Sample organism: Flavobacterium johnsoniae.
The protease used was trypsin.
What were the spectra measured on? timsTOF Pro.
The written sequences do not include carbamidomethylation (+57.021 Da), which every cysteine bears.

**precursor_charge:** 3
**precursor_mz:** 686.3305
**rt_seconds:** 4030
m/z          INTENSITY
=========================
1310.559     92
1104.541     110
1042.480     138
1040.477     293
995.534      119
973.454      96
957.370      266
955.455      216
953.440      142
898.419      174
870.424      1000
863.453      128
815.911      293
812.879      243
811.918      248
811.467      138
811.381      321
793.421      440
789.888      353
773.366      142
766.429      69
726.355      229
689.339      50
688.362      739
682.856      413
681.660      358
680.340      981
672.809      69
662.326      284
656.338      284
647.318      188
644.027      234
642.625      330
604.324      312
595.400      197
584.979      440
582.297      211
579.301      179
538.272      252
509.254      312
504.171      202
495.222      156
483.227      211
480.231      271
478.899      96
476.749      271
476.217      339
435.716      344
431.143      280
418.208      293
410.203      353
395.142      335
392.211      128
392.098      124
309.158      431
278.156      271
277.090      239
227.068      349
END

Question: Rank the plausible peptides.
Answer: KGSYPFICSFPGHVAMMK (secure, 99%)

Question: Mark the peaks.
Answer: 278.156: y2, 480.231: y4, 579.301: y5, 773.366: y7, 870.424: y8, 435.716: y8++, 509.254: y9++, 1104.541: y10, 689.339: y12++, 811.381: y14++, 680.340: b6, 793.421: b7, 953.440: b8, 1040.477: b9, 418.208: b4-H2O, 662.326: b6-H2O, 815.911: b15-H2O++, 495.222: SYPF internal

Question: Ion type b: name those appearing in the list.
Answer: b6, b7, b8 and b9.